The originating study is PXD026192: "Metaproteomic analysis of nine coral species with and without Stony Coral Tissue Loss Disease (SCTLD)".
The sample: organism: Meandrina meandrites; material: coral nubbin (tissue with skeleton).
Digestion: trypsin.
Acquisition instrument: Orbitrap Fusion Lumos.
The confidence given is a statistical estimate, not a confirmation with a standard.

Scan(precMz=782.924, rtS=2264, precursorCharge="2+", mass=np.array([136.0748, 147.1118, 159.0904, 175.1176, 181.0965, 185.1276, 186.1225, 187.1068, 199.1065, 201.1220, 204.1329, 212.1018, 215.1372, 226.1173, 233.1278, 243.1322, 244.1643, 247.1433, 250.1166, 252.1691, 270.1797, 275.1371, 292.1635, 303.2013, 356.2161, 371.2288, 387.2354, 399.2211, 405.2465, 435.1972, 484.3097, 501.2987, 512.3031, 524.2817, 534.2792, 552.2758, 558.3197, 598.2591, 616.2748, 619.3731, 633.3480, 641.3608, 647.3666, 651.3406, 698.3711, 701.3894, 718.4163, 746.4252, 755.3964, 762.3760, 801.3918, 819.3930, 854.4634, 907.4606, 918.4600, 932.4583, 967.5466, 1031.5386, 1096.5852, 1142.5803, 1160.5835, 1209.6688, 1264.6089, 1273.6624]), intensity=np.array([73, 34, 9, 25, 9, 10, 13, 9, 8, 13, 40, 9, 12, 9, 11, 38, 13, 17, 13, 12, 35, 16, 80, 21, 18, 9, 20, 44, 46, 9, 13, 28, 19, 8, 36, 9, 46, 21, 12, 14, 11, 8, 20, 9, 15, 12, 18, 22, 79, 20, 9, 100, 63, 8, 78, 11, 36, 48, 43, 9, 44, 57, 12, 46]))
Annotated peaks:
ion	m/z
y(1) +K	147.1118
y(2) +G	204.1329
y(3) +V	303.2013
y(5) +PT	501.2987
y(6) +G	558.3197
y(8) +GM[Oxidation]	762.3760
y(9) +G	819.3930
y(10) +V	918.4600
y(11) +I	1031.5386
y(12) +E	1160.5835
y(13) +L	1273.6624
y(14)²⁺ +K	701.3894
b(2) +YK	292.1635
b(3) +L	405.2465
b(4) +E	534.2792
b(5) +I	647.3666
b(6) +V	746.4252
y(2)-H2O	186.1225
y(2)-NH3	187.1068
y(7)-CH4SO	641.3608
y(9)-CH4SO	755.3964
y(9)-H2O	801.3918
y(10)-CH4SO	854.4634
y(11)-CH4SO	967.5466
y(12)-CH4SO	1096.5852
y(12)-H2O	1142.5803
y(13)-CH4SO	1209.6688
b(2)-NH3	275.1371
b(3)-H2O	387.2354
a(5)	619.3731
int(PT-H2O)	181.0965
int(PT)	199.1065
int(TV)	201.1220
int(LE-CO)	215.1372
int(LE)	243.1322
int(IVG)	270.1797
int(LEI)	356.2161
int(KLE)	371.2288
int(EIVG)	399.2211
int(KLEI)	484.3097
imm(Y)	136.0748
Match: YKLEIVGGM[Oxidation]GPTVGK
Estimated confidence: confident
Mods: oxidation on M9
Monoisotopic mass: 1563.8331 Da
Backbone bonds with an ion: 12 of 14
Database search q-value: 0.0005
Order taken from the database: G8-M9, P11-T12